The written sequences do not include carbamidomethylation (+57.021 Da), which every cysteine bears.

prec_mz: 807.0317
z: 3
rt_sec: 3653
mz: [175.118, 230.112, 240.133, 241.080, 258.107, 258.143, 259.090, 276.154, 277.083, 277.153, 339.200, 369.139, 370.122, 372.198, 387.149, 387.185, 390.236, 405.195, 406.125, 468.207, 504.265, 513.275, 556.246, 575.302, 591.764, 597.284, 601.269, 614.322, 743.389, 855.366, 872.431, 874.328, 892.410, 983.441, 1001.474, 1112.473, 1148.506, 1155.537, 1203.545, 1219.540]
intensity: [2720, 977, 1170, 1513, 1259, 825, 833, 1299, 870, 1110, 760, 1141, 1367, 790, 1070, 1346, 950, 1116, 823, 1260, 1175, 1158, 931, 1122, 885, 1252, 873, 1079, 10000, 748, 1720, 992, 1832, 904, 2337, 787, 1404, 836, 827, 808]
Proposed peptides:
1. QEEVKEEEQAAM(ox)EEPAAVEEK | firm, 99%
Mods: oxidation on M12 | Theoretical neutral mass: 2418.0744 Da | Error: -0.5 ppm | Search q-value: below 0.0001 | Neutral mass: 2418.073 Da | Residues the ladder does not order: Q1-E2, V4-A10, P15-A16, E20-K21
Matched peaks: {"a2": 230.112, "int PAA": 240.133, "b2-NH3": 241.080, "b2": 258.107, "y2-H2O": 258.143, "int EE": 259.090, "y2": 276.154, "int M(ox)E": 277.083, "int PAAV": 339.200, "b3-H2O": 369.139, "b3-NH3": 370.122, "y7++": 372.198, "b3": 387.149, "y3-H2O": 387.185, "y3": 405.195, "int M(ox)EE": 406.125, "b4-H2O": 468.207, "y4": 504.265, "b9-H2O++": 556.246, "y5": 575.302, "b10-H2O++": 591.764, "b5-NH3": 597.284, "y11-H2O++": 601.269, "y7": 743.389, "b7-NH3": 855.366, "y8": 872.431, "y9": 1001.474, "b9-NH3": 1112.473, "y10": 1148.506, "y11": 1219.540}

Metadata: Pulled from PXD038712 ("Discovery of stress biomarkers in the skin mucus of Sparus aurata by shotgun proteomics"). Sample from Sparus aurata. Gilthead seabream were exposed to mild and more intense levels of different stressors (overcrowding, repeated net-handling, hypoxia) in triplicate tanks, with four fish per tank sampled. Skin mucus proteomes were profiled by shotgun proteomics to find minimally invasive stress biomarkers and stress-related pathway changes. Enzyme: trypsin. MS used: Q Exactive.